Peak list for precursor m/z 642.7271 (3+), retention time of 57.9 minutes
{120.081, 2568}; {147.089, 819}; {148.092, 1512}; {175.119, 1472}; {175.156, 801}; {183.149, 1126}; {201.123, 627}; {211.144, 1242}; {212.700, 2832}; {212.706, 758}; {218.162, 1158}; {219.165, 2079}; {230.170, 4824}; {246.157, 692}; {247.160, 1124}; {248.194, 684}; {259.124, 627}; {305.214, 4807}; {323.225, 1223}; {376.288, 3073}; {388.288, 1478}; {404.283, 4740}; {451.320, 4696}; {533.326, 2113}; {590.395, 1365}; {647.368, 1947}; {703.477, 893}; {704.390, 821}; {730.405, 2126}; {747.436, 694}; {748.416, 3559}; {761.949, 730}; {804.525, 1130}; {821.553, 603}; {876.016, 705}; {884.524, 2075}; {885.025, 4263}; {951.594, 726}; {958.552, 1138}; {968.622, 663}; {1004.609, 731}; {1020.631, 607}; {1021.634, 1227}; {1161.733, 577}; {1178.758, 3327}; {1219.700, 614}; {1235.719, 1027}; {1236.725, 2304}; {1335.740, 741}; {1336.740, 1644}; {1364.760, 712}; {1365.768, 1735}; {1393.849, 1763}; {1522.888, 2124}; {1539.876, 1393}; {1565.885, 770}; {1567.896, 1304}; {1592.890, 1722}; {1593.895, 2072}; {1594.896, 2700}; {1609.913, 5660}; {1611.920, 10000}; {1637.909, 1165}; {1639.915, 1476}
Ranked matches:
- [+304.2071]-VEGGTPLFTLRK[+304.2071] [0.99]
Formula: C76[13C]14H150N18[15N]4O23; Theoretical neutral mass: 1925.1595 Da; Precursor mass error: -0.0 ppm; Explained intensity: 38%; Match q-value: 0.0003; Order not shown by the fragments: P6-L7, T9-R11
Marked peaks: 120.081 (imm(F)), 305.214 (cleaved tag), 376.288 (a1), 404.283 (b1), 451.320 (y1), 533.326 (b2), 590.395 (y2-NH3), 647.368 (b4), 703.477 (y3-NH3), 730.405 (b5-H2O), 748.416 (b5), 761.949 (y11 2+), 804.525 (y4-NH3), 821.553 (y4), 951.594 (y5-NH3), 958.552 (b7), 968.622 (y5), 1161.733 (y7-NH3), 1178.758 (y7), 1393.849 (y10), 1522.888 (y11)

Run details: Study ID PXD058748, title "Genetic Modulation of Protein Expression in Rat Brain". Species: Rattus norvegicus. Experimental condition: material: whole brain. The proteins had been digested by trypsin. Instrument: Orbitrap Fusion, HCD.